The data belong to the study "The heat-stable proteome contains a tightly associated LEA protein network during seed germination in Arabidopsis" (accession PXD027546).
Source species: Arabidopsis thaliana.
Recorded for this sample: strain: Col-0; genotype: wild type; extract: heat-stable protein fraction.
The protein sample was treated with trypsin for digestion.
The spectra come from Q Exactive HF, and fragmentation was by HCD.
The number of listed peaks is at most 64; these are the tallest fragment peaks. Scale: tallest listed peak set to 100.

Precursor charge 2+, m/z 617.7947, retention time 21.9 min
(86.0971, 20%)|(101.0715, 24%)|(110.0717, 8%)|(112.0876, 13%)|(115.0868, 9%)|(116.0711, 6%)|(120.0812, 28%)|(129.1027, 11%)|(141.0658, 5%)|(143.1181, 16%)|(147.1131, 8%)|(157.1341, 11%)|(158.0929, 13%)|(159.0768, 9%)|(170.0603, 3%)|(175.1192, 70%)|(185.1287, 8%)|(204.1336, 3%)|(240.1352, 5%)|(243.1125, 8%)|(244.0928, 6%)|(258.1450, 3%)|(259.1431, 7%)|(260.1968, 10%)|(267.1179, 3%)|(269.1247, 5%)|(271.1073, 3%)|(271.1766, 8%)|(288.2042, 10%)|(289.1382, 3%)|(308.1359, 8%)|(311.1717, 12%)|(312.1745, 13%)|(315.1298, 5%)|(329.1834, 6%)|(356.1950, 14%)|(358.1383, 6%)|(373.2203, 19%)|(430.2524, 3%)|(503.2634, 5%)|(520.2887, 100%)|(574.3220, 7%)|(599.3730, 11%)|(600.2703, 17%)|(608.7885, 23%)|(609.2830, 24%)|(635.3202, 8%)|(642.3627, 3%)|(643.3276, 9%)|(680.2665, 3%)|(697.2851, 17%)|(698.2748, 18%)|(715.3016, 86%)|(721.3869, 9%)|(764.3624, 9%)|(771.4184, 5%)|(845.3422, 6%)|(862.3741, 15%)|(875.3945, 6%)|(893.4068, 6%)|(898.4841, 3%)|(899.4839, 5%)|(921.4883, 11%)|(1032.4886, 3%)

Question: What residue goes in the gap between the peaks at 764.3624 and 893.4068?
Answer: Observed 129.0444, residue mass 129.0426, matched to glutamate (E).

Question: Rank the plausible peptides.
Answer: QGREEDFPTR (99%)

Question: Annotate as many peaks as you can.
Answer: a1 at 101.0715 | imm. R-NH3 at 112.0876 | imm. F at 120.0812 | a2 at 158.0929 | y1 at 175.1192 | y2-NH3 at 259.1431 | y3-NH3 at 356.1950 | y3 at 373.2203 | y4-NH3 at 503.2634 | y4 at 520.2887 | b5 at 600.2703 | precursor-H2O++ at 608.7885 | precursor-NH3++ at 609.2830 | y5 at 635.3202 | b6-H2O at 697.2851 | b6-NH3 at 698.2748 | b6 at 715.3016 | y6 at 764.3624 | b7-NH3 at 845.3422 | b7 at 862.3741 | y7-H2O at 875.3945 | y7 at 893.4068 | y8-NH3 at 1032.4886

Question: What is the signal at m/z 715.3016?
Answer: What appears at m/z 715.3016 is b6, namely the first 6 residues (QGREED), charge 1+.

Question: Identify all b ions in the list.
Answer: b5, b6 and b7.

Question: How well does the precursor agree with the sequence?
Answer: Using the theoretical m/z of 617.7942, one obtains an error of +0.8 ppm.

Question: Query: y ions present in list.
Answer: y1, y3, y4, y5, y6 and y7.